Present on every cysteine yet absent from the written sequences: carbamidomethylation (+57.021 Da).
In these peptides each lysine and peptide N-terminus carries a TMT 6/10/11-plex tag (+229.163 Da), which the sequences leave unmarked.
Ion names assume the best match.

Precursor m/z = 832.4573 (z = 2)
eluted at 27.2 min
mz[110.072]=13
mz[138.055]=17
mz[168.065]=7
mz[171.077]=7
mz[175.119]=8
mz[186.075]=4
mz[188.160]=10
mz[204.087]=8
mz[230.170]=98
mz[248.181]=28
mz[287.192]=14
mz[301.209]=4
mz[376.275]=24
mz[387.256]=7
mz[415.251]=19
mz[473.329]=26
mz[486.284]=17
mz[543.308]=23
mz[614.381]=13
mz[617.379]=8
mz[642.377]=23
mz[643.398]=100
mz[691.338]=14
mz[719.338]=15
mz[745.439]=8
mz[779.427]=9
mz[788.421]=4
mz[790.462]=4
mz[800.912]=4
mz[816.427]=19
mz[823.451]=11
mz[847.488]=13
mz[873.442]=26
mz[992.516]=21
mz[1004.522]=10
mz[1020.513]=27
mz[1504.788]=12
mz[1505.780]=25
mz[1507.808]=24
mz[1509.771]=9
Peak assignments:
376.275,y1
473.329,y2
287.192,b1
415.251,b2
543.308,b3
387.256,a2
823.451,prec-NH3 2+
230.170,intact tag
Top hit: GQQM(ox)LARCPK at M+1
Certainty: tentative, 40%
Other contenders: GQQ(deam)M(ox)LARCPK [speculative, 20%]; GQQM(ox)LAR(cit)CPK [speculative, 5%]; anything else [speculative, 35%]
Neutral mass: 1662.900 Da (M+1 peak)

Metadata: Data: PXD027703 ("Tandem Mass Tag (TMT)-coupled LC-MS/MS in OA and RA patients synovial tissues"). Sampled organism(s): Homo sapiens. Conditions of this sample: run type: fraction series; material: synovial tissue; mixed groups: rheumatoid arthritis pools and osteoarthritis pools; extract: high pH reversed-phase peptide fraction. Peptides were produced with trypsin as the protease. Tandem mass spectra were obtained on Q Exactive by means of HCD fragmentation.